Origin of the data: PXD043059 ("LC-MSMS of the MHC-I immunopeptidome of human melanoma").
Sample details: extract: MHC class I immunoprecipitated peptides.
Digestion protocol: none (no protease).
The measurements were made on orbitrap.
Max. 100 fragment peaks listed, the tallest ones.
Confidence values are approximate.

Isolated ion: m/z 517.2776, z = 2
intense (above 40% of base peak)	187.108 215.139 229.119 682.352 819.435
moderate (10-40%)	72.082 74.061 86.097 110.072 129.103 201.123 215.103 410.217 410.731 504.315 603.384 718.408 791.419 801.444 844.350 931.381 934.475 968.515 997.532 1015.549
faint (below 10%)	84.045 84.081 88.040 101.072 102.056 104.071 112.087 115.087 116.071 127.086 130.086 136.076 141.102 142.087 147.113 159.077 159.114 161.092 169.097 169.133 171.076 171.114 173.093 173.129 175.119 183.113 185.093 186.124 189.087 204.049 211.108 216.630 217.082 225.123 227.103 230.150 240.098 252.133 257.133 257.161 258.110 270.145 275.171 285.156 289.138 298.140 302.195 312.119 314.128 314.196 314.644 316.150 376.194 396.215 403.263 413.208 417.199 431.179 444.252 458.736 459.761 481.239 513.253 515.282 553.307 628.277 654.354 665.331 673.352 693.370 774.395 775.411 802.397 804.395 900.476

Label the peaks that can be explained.
imm. V = 72.082, imm. T = 74.061, imm. Q-NH3 = 84.045, imm. K-NH3 = 84.081, a1 = 88.040, imm. Q = 101.072, y1-H2O = 129.103, y1-NH3 = 130.086, y1 = 147.113, a2 = 187.108, b2 = 215.103, y2-H2O = 257.161, y2 = 275.171, b3-H2O = 298.140, y5++ = 302.195, b3 = 316.150, y3 = 403.263, internal TDVT = 417.199, b4 = 431.179, y8++ = 459.761, y4 = 504.315, y5 = 603.384, y6 = 718.408, y7-H2O = 801.444

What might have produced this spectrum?
DVTDVTKQK
ID confidence: good

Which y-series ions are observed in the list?
y1, y2, y3, y4, y5, y6 and y8.